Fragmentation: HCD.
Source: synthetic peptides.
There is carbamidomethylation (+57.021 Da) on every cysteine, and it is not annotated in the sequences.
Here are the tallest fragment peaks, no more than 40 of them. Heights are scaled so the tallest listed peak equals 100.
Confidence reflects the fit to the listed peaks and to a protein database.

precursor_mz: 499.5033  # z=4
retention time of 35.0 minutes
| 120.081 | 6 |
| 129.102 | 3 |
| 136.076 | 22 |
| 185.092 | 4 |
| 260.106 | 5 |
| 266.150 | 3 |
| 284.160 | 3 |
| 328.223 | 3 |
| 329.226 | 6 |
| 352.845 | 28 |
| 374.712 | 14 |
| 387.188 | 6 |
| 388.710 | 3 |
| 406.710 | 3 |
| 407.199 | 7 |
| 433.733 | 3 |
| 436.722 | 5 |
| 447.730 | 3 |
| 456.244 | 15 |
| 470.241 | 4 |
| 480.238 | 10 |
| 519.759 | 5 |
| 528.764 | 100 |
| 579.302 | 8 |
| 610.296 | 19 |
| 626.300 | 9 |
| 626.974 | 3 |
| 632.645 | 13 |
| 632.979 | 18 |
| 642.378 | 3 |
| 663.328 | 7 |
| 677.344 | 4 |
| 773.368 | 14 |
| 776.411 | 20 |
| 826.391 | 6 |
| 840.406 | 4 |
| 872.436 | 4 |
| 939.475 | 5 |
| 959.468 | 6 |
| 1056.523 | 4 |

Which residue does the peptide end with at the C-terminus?
R, that is, arginine.

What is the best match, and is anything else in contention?
VCGKAFIYPSVFQGHER (confidence 0.99)

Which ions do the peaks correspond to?
m/z 120.081: imm F
m/z 136.076: imm Y
m/z 185.092: internal PS
m/z 260.106: b2
m/z 266.150: internal PSV-H2O
m/z 284.160: internal PSV
m/z 352.845: y9(3+)
m/z 387.188: y6(2+)
m/z 388.710: b7(2+)
m/z 407.199: y10(3+)
m/z 436.722: y7(2+)
m/z 470.241: b8(2+)
m/z 480.238: y8(2+)
m/z 519.759: y9-H2O(2+)
m/z 528.764: y9(2+)
m/z 579.302: y15(3+)
m/z 610.296: y10(2+)
m/z 626.300: y5
m/z 632.645: y16(3+)
m/z 632.979: y16(3+) 13C
m/z 663.328: b6
m/z 773.368: y6
m/z 776.411: b7
m/z 872.436: y7
m/z 939.475: b8
m/z 959.468: y8
m/z 1056.523: y9

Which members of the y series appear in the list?
y5, y6, y7, y8, y9, y10, y15 and y16.

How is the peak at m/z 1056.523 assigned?
At m/z 1056.523: y9, corresponding to the last 9 residues (PSVFQGHER), charge 1+.

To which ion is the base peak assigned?
The peak at m/z 528.764 is assigned to y9(2+), which represents the last 9 residues (PSVFQGHER), charge 2+.

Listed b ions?
b2, b6, b7 and b8.